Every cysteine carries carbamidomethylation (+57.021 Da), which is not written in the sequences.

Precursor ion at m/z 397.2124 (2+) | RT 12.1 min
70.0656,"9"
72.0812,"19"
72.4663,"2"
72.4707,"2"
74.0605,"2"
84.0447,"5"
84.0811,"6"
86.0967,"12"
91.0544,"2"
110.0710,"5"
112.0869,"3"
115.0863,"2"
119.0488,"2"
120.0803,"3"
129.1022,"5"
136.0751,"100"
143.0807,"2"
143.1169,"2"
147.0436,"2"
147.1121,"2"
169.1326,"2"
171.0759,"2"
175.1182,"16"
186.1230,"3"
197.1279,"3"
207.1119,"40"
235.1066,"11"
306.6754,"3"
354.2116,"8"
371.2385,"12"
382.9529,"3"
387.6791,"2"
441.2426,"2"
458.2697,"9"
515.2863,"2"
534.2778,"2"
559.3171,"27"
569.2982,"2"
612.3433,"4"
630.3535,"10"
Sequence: YATSPVR - near certain
Formula: C35H56N10O11
Calculated monoisotopic mass: 792.4130 Da
Intensity explained: 80%
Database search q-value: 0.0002
Protein: Glycogen operon protein GlgX-like protein (glgX, A0A0K2GH55)
Neutral mass: 792.410 Da
Matched peaks:
y1	175.12
y3	371.24
y4	458.27
y5	559.32
y6	630.35
b2	235.11
y3-NH3	354.21
y4-NH3	441.24
y6-H2O	612.34
y6-H2O(2+)	306.68
a2	207.11
int PV-CO	169.13
int PV	197.13
P immonium	70.07
V immonium	72.08
T immonium	74.06
R-NH3 immonium	112.09
Y immonium	136.08

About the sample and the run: Sample origin: Nitrospira moscoviensis. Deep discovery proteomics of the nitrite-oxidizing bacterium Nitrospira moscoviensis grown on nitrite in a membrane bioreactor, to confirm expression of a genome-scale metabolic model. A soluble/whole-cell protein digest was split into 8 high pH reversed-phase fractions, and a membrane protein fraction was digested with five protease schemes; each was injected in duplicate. Sample conditions: run type: fraction series; strain: M-1; genome: NZ_CP011801.1; material: cells; medium: NOB mineral salts medium with nitrite; setting: membrane bioreactor, steady state; extract: soluble protein fraction, high pH reversed-phase fractionated; fraction: high pH fraction 3. Enzyme: trypsin. The instrument used was Q Exactive.